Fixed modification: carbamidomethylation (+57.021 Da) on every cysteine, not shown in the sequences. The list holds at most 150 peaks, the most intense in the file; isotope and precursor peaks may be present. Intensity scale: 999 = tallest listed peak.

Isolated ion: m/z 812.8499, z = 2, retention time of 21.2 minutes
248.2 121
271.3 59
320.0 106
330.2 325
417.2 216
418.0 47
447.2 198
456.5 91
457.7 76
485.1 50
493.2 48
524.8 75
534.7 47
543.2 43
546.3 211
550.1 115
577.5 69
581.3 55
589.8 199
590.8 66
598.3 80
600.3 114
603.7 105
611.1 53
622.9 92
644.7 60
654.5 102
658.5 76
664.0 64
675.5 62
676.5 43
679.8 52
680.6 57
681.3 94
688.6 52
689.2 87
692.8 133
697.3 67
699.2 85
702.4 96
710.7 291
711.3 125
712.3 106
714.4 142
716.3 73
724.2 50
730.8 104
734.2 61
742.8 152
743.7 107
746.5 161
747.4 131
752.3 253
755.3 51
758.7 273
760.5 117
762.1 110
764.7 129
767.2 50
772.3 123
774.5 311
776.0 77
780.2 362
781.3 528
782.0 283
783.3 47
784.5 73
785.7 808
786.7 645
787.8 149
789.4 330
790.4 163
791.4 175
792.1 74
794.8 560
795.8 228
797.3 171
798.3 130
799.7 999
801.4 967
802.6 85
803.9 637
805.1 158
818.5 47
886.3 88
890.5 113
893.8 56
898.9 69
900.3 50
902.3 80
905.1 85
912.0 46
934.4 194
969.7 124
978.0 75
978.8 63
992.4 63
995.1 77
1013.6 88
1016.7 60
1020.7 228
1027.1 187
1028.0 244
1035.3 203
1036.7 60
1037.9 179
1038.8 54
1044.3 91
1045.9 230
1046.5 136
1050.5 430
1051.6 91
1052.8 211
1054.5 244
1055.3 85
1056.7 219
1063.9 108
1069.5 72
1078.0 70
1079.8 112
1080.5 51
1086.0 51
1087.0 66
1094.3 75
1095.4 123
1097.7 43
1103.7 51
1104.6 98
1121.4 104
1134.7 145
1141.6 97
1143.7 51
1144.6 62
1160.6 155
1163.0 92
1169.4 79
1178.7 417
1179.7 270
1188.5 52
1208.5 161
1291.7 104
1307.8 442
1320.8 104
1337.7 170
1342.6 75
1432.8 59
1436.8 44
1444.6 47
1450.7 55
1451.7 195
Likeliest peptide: GM[+15.9949]IEQCTNEEEIR
Match confidence: very high, 99%
Modified residues: oxidation on M2
Chemical formula: C63H105N19O27S2
Precursor mass error: -1.0 ppm
Share of listed intensity explained: 21%
Bond coverage: 11 of 12
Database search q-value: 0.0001
Protein match: Tyrosine--tRNA ligase (tyrS, A0ABT5USK4)
Protein positions: 12-24
Species: Eubacterium limosum
Fragment matches: y2-NH3 271.3; y3 417.2; y3+i 418.0; b4 447.2; y4 546.3; y9^2 589.8; y10^2 654.5; y5-NH3 658.5; y5 675.5; y12^2 784.5; y6 789.4; y6+i 790.4; prec-H2O^2 803.9; b7-H2O 818.5; y7 890.5; y8 1050.5; y8+i 1051.6; y9-H2O 1160.6; y9 1178.7; y9+i 1179.7; b10 1208.5; y10 1307.8; b11 1337.7; b12 1450.7

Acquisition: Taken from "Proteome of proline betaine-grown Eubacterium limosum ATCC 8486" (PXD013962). Sample origin: Eubacterium limosum. The study asks which enzymes let the human gut acetogen Eubacterium limosum demethylate proline betaine to N-methyl proline. Cells grown on defined medium with proline betaine were profiled by proteomics, and the proteomes were compared with lactate-grown cells to find the proline betaine:tetrahydrofolate methyltransferase system. Sample conditions: strain: ATCC 8486; material: cells; medium: defined medium with 50 mM proline betaine; treatment: growth substrate proline betaine. The digesting enzyme was trypsin. Acquisition instrument: Orbitrap Fusion. Fragments were measured at unit resolution, so match them within 0.5 m/z.